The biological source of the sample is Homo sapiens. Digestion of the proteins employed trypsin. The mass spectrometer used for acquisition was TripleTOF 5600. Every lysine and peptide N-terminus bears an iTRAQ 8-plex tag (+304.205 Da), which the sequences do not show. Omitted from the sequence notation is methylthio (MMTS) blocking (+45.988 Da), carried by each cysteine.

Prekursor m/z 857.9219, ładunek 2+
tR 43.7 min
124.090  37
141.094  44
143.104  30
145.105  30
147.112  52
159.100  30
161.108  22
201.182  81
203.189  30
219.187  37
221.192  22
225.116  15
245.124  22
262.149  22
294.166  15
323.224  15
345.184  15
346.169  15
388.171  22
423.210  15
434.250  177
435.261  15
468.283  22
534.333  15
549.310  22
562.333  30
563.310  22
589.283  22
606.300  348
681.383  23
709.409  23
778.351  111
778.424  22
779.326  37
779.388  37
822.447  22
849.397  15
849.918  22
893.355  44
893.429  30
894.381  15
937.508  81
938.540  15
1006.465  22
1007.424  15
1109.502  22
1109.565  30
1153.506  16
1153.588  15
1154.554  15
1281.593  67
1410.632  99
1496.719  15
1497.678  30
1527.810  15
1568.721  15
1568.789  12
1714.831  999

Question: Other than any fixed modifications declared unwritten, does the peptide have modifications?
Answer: No, none to report.

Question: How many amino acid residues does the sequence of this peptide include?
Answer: Its length is 12 residues.

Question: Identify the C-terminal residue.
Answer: Arginine (R).

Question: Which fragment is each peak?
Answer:
262.149 → y2 +SR
606.300 → y5 +GWT
778.351 → y7 +GD
1006.465 → y9 +LD
1153.506 → y10 +F
1281.593 → y11 +Q
434.250 → b1 +E
937.508 → b5
245.124 → y2-NH3
345.184 → y3-H2O
346.169 → y3-NH3
589.283 → y5-NH3
681.383 → a3
849.397 → p-NH3 2+
1714.831 → p

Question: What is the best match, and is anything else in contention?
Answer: EQFLDGDGWTSR (prob. 99%)

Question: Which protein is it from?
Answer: Calreticulin (CALR, P27797), residues 25 to 36.

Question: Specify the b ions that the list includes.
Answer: b1 and b5.

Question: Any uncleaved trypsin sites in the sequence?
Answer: None were missed.

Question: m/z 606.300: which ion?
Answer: The peak at m/z 606.300 belongs to y5, i.e. the last 5 residues (GWTSR), charge 1+.